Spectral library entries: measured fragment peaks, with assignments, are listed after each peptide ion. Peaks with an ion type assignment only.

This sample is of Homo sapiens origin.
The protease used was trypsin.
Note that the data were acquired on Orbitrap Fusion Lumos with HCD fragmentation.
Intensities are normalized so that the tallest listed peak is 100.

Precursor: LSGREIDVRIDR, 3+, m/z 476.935
(158.093 2) y1-17
(173.129 3) a2
(175.119 21) y1
(201.124 2) b2
(256.177 2) internal VR
(271.656 1) y4-17(2+)
(273.120 1) y2-17
(280.169 2) y4(2+)
(290.146 2) y2
(321.191 3) y5-17(2+)
(329.704 100) y5(2+)
(385.220 1) y3-18
(397.219 1) b4-17
(403.230 8) y3
(414.246 3) b4
(484.288 8) internal IDVR
(515.294 2) a5
(526.263 1) b5-17
(542.305 5) y4-17
(543.292 3) b5
(606.328 2) y10-17(2+)
(627.844 1) b11(2+)
(628.343 2) b11(2+) 13C
(649.845 6) y11-17(2+)
(650.346 6) y11-17(2+) 13C
(753.390 2) b7-18
(756.400 1) y6-17
(771.399 42) b7
Posterior probability: 95%

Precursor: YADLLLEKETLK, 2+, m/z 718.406
(129.102 78) y1-18
(130.086 19) y1-17
(136.075 100) Imm-Y
(147.113 30) y1
(187.071 6) internal AD
(199.180 9) internal LL-28
(201.123 17) internal DL-28
(207.113 42) a2
(227.175 9) internal LL
(229.118 14) internal DL
(235.107 28) b2
(260.197 5) y2
(300.155 11) internal ADL
(342.203 12) internal DLL
(350.135 80) b3
(361.245 11) y3
(413.239 4) internal ADLL
(435.224 16) a4
(463.219 12) b4
(472.277 5) y4-18
(490.287 8) y4
(576.303 4) b5
(618.382 13) y5
(689.391 4) b6
(747.424 18) y6
(860.507 31) y7
(973.593 21) y8
(1201.699 11) y10
Posterior probability: 99%

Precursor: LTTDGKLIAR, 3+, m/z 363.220
(112.087 10) Imm-R-17
(158.092 18) y1-17
(175.119 100) y1
(187.144 40) a2
(197.129 10) b2-18
(215.139 12) b2
(229.130 17) y2-17
(246.156 31) y2
(299.208 6) internal GKL
(301.151 6) internal DGK
(329.224 12) y6(2+)
(342.214 7) y3-17
(359.240 61) y3
(386.738 9) y7(2+)
(414.235 9) internal DGKL
(437.261 11) y8(2+)
(472.324 97) y4
(600.419 12) y5
(657.440 53) y6
(772.467 42) y7
Posterior probability: 99%